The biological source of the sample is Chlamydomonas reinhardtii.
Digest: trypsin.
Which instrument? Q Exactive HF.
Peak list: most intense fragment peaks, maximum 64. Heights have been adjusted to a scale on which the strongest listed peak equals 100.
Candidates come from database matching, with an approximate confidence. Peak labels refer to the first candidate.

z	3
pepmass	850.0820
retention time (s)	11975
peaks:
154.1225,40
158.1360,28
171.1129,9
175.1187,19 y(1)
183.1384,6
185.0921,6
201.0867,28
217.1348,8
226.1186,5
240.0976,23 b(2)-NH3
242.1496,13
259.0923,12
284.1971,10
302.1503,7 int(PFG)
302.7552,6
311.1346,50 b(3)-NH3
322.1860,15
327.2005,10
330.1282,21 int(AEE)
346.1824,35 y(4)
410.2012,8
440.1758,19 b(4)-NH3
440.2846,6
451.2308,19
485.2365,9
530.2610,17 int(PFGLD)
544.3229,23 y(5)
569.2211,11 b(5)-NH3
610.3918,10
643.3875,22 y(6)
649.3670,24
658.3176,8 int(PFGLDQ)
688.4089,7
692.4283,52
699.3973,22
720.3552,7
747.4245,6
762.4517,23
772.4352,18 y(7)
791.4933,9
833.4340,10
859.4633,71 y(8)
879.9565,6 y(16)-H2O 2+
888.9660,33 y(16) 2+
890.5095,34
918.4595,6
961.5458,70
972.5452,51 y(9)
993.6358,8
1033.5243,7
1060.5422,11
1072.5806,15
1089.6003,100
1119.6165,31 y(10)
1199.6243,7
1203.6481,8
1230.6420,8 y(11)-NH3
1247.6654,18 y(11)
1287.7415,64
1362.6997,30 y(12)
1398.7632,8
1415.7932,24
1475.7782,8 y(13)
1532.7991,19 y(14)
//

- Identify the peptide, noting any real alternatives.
  QQAEEADPFGLDQFLSEVK(+70.04)GGGR (fairly confident, 90%)

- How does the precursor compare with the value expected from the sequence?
  Theoretical m/z 850.0820; mass error 0.0 ppm.

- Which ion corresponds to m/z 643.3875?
  The signal at m/z 643.3875 corresponds to y(6), namely the last 6 residues (VKGGGR), charge 1+.

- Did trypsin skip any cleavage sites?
  Missed cleavages: none.